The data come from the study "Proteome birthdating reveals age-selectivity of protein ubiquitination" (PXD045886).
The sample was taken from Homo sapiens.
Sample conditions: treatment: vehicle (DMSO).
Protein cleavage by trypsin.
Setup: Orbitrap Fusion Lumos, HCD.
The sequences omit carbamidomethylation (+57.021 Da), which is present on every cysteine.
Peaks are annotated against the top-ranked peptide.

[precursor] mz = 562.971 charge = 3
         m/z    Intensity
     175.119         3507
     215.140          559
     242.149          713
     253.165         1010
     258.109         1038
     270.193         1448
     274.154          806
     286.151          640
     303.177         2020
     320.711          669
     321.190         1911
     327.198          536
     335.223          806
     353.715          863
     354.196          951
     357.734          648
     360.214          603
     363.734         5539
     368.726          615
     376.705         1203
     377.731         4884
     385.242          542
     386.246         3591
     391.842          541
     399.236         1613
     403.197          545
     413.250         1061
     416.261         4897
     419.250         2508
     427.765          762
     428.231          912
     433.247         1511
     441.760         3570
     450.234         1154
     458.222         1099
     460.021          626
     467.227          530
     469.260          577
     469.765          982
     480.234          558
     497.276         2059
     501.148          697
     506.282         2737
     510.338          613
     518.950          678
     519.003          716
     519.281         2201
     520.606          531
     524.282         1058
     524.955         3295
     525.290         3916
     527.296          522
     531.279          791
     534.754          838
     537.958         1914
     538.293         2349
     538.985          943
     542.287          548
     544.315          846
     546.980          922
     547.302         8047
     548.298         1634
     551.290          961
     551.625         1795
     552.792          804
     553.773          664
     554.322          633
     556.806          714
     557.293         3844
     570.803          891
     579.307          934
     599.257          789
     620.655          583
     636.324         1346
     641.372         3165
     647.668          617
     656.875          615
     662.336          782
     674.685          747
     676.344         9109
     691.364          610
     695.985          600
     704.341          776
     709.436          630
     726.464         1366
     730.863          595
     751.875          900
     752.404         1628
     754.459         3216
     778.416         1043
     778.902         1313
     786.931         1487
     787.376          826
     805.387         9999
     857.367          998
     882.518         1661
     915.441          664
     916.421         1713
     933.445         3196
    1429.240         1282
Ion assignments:
175.119 → y1 +R
303.177 → y2 +Q
416.261 → y3 +L
547.302 → y4 +M
274.154 → y4²⁺
676.344 → y5 +E
805.387 → y6 +E
403.197 → y6²⁺
933.445 → y7 +Q
467.227 → y7²⁺
270.193 → b2 +LR
399.236 → b3 +E
641.372 → b4 +K(gg)
321.190 → b4²⁺
754.459 → b5 +L
377.731 → b5²⁺
882.518 → b6 +Q
441.760 → b6²⁺
506.282 → b7²⁺ +E
570.803 → b8²⁺ +E
636.324 → b9²⁺ +M
286.151 → y2-NH3
787.376 → y6-H2O
915.441 → y7-H2O
916.421 → y7-NH3
458.222 → y7-H2O²⁺
778.902 → y11-NH3²⁺
253.165 → b2-NH3
368.726 → b5-H2O²⁺
433.247 → b6-NH3²⁺
497.276 → b7-H2O²⁺
726.464 → a5
557.293 → p-NH3³⁺
242.149 → LQ internal
258.109 → QE internal
Top hit: LREK(gg)LQEEMLQR
Estimated confidence: firm
Could also be: n/a
Modifications: a diglycine remnant of ubiquitin on K4
Monoisotopic mass: 1685.8883 Da
Intensity explained: 55%
Bonds covered: 10 of 11
From protein: Vimentin (VIM, P08670)
Order not shown by the fragments: L1-R2